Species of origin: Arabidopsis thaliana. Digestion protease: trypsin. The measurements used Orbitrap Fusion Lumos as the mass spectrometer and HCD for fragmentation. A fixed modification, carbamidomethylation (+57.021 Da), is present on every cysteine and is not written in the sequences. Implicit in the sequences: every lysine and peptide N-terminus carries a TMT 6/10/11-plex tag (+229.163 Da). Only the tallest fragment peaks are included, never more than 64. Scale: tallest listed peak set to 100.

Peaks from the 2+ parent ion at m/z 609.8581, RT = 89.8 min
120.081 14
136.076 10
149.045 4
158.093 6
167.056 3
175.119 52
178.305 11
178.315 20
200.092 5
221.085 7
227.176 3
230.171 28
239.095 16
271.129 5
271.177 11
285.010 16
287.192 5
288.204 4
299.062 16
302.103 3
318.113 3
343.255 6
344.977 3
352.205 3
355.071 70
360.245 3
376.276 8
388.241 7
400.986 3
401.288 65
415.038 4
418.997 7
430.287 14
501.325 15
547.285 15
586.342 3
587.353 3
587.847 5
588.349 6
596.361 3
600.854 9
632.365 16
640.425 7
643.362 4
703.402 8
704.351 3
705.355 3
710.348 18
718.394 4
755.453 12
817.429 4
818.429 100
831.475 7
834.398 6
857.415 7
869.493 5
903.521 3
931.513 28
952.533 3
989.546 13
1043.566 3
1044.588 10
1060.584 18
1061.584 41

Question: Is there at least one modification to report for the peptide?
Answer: None.

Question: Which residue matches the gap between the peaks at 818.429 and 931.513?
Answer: Observed 113.084, residue mass 113.084, matched to leucine or isoleucine (L/I).

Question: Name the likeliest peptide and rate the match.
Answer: GTLMADLLR [confident, 99%]

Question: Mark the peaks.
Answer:
158.093: y(1)-NH3
175.119: y(1)
227.176: LL internal
230.171: tag ion
271.177: y(2)-NH3
287.192: b(1)
288.204: y(2)
318.113: MAD internal
360.245: a(2)
388.241: b(2)
401.288: y(3)
501.325: b(3)
587.353: y(5)
600.854: parent-H2O(2+)
632.365: b(4)
703.402: b(5)
718.394: y(6)
818.429: b(6)
831.475: y(7)
903.521: a(7)
931.513: b(7)
Probably mixed in: ISPLDNTFYGLSDR (3+, m/z 609.66): b(2) 430.287, y(5) 547.285, b(4) 640.425, y(6) 710.348, b(5) 755.453, y(7) 857.415, b(6) 869.493